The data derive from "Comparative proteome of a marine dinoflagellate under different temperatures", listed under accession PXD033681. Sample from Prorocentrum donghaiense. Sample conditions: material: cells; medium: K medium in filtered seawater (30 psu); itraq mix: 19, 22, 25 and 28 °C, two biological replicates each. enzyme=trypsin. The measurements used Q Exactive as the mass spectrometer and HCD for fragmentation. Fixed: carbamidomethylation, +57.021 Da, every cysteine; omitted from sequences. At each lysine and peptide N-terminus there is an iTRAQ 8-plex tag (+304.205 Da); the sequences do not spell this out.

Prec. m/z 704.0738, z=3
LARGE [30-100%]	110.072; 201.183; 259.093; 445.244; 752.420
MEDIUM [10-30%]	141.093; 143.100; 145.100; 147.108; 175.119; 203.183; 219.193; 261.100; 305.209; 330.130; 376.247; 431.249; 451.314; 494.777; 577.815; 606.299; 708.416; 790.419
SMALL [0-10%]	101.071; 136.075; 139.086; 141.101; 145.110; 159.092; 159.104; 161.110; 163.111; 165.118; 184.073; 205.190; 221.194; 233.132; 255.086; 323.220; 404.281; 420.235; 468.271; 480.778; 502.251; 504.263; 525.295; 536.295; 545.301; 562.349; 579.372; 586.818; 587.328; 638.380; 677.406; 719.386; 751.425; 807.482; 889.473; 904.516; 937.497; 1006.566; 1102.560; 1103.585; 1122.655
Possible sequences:
* YGLNHVTTLVEQK [firm]
Mods: only the fixed ones; Formula: C81[13C]14H156N24[15N]2O27; Monoisotopic mass: 2109.2044 Da; Precursor error: -2.3 ppm; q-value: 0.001
Fragment assignments: 110.07 = H immonium; 752.42 = b4; 445.24 = b5^2; 451.31 = y1; 305.21 = tag ion; 494.78 = b6^2; 708.42 = y3; 136.08 = Y immonium; 586.82 = b8-H2O^2; 807.48 = y4; 638.38 = b3; 889.47 = b5; 468.27 = b1; 536.30 = b7-H2O^2; 525.30 = b2; 545.30 = b7^2; 1122.66 = y7; 562.35 = y2-NH3; 579.37 = y2; 101.07 = Q immonium